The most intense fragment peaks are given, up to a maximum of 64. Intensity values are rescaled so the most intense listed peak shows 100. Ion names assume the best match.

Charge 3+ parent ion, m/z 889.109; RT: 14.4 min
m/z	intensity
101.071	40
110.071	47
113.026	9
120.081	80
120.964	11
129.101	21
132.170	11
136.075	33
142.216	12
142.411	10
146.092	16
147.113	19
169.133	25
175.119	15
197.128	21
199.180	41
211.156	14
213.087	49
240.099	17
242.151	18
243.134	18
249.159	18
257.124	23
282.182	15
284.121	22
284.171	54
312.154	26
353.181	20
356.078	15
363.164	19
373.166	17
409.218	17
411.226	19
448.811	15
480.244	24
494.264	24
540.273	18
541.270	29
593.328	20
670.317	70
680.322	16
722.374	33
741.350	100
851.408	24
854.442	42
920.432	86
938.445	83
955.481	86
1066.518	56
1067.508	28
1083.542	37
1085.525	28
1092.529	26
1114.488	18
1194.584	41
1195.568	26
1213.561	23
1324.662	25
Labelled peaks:
ion	m/z
y(1)	147.11
y(2)	284.17
y(4)	541.27
y(5)	670.32
y(6)	741.35
y(7)	854.44
y(8)	955.48
y(9)	1083.54
y(11)	1324.66
b(2)	197.13
b(3)	312.15
b(5)	480.24
b(6)	593.33
b(7)	722.37
b(8)	851.41
b(9)	938.45
b(10)	1085.53
b(11)	1213.56
y(1)-18	129.10
y(9)-17	1066.52
y(10)-17	1194.58
b(9)-18	920.43
b(10)-18	1067.51
b(11)-18	1195.57
a(2)	169.13
internal PD	213.09
internal QL	242.15
internal LE	243.13
internal QQ	257.12
internal PAL	282.18
internal SFQ	363.16
internal PALE	411.23
Q immonium	101.07
H immonium	110.07
F immonium	120.08
Ranking:
- VPDPALEESFQQLQQTLAEEQHK (85%)
- PVDPALEESFQQLQQTLAEEQHK (15%)
PTMs: none
Matched intensity: 76%
Cleavages seen: 18 of 22
Neutral mass: 2664.305 Da

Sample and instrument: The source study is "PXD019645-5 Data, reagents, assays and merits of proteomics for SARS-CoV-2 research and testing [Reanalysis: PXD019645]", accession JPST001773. The digesting enzyme was trypsin. Mass spectrometer used: Orbitrap Fusion Lumos.